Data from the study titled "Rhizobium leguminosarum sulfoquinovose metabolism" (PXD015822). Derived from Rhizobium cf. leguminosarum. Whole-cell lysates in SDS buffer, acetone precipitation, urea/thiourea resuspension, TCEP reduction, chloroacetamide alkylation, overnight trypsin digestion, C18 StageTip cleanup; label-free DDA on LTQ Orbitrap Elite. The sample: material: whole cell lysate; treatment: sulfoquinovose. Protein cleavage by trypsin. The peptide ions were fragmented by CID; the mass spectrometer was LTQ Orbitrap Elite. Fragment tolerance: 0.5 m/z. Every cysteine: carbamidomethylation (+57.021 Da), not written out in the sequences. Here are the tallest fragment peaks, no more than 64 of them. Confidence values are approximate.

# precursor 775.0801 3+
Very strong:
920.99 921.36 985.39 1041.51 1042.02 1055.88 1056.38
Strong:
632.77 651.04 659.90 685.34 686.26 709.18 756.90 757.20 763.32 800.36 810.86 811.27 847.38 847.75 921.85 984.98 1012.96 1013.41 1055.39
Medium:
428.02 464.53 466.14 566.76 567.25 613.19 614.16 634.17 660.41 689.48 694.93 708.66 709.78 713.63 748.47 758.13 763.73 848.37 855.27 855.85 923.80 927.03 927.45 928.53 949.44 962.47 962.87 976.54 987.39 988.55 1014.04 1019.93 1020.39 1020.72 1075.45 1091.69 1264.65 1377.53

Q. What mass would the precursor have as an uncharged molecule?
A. Subtract 1.00728 from the m/z and multiply the result by 3: 2322.218 Da.

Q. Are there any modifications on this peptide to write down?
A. No, nothing to report.

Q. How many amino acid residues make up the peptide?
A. It has 20 residues.

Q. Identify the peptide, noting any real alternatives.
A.
* QLLQFFEVWGFKDPATVAAR, secure

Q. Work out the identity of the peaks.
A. 566.76 = y11++, 659.90 = y12++, 685.34 = y7, 686.26 = y7 iso1, 689.48 = b11-H2O++, 694.93 = y18+++, 709.78 = y13++, 800.36 = y8, 810.86 = b13-H2O++, 847.75 = y15++, 921.36 = y16++, 985.39 = y17++, 987.39 = b8-H2O, 988.55 = b8-NH3, 1042.02 = y18++, 1075.45 = y10 or b19++